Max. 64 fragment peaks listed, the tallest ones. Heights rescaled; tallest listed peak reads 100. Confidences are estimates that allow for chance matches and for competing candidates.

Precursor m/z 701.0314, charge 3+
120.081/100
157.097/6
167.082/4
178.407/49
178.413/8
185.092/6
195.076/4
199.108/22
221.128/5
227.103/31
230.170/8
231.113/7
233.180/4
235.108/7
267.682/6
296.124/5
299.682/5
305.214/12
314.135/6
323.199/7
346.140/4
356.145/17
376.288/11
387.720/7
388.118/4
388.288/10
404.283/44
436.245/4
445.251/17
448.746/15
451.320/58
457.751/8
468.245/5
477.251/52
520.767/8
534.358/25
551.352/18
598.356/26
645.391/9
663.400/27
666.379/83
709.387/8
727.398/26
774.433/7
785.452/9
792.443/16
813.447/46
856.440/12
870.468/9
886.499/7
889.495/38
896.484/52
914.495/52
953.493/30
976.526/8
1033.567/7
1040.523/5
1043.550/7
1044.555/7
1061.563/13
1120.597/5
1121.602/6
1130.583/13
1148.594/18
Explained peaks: 451.320 y1 +K[+304.2071] | 598.356 y2 +M[+15.9949] | 299.682 y2(2+) | 727.398 y3 +E | 856.440 y4 +E | 953.493 y5 +P | 477.251 y5(2+) | 1040.523 y6 +S | 520.767 y6(2+) | 404.283 b1 +[+304.2071]-V | 551.352 b2 +F | 666.379 b3 +D | 813.447 b4 +F | 914.495 b5 +T | 1061.563 b6 +F | 1148.594 b7 +S | 534.358 y2-CH4SO | 267.682 y2-CH4SO(2+) | 663.400 y3-CH4SO | 709.387 y3-H2O | 792.443 y4-CH4SO | 889.495 y5-CH4SO | 445.251 y5-CH4SO(2+) | 468.245 y5-H2O(2+) | 976.526 y6-CH4SO | 896.484 b5-H2O | 1043.550 b6-H2O | 1130.583 b7-H2O | 376.288 a1 | 785.452 a4 | 886.499 a5 | 1033.567 a6 | 1120.597 a7 | 157.097 SP-CO internal | 167.082 SP-H2O internal | 185.092 SP internal | 199.108 PE-CO internal | 227.103 PE internal | 235.108 FS internal | 296.124 SPE-H2O internal | 314.135 SPE internal | 356.145 PEE internal | 120.081 F immonium | 305.214 intact tag | 1044.555 b6-H2O 13C | 1121.602 a7 13C
Call: [+304.2071]-VFDFTFSPEEM[+15.9949]K[+304.2071] (0.99)
Mods: a TMTpro tag on the N-terminus, oxidation on M11 and a TMTpro tag on K12
Theoretical neutral mass: 2100.0735 Da
Mass error: -0.5 ppm
Backbone bonds with an ion: 11 of 11
Source protein: Aldo-keto reductase family 1 member A1 (AKR1A1, P14550)
Residues: 276-287
Organism: Homo sapiens
Neutral mass: 2100.072 Da

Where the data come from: Organism of origin: Homo sapiens. Recorded for this sample: strain: HCT116; material: cell lysate; extract: soluble fraction after 48-58 °C heat gradient; multiplexed treatments: water control, O-acetyl-ADP-ribose, ADP-ribose, nicotinamide, NAD, AMP (1 mM each). Proteolysis: trypsin. Spectra were acquired by HCD fragmentation; the instrument was Orbitrap Fusion Lumos.